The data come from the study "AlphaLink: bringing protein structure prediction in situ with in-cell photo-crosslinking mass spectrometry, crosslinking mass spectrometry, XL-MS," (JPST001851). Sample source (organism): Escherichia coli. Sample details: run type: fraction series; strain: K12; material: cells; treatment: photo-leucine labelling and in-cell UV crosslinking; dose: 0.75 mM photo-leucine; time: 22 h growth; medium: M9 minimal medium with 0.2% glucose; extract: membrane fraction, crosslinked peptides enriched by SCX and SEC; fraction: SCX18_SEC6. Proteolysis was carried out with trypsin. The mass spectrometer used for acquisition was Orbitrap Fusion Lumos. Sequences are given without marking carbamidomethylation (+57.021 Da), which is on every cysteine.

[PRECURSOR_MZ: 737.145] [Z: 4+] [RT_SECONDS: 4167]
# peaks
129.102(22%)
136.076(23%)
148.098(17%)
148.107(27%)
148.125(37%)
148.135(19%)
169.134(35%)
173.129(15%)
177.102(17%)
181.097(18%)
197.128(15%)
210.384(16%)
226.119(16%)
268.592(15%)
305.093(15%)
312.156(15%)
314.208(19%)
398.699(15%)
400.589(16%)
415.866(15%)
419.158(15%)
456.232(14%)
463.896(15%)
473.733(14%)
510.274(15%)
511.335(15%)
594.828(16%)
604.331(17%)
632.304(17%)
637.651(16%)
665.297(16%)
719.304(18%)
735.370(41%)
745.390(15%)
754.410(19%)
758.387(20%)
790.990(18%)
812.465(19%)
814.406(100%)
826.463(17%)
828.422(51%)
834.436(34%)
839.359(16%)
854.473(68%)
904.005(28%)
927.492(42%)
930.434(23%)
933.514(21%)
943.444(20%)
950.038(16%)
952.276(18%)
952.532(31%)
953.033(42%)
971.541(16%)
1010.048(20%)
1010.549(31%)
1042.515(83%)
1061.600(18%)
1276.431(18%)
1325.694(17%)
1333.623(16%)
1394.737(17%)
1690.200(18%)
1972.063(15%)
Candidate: VDVRDATGIDPVSLIAFDKVVMTADAVK 0.90
Mods: none | Calculated mass: 2944.5580 Da | Share of listed intensity explained: 46% | Bond coverage: 12 of 27 | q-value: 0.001 | Protein's organism: Escherichia coli | Precursor neutral mass: 2944.551 Da
Annotation: 604.331 y6, 735.370 y7, 834.436 y8, 933.514 y9, 1061.600 y10, 1394.737 y13, 754.410 y14++, 854.473 y16++, 904.005 y17++, 952.532 y18++, 1010.048 y19++, 814.406 b8, 927.492 b9, 1042.515 b10, 129.102 y1-H2O, 398.699 b8-H2O++, 312.156 int(DPV), 314.208 int(SLI), 419.158 int(MTAD), 953.033 y18++ M+1, 1010.549 y19++ M+1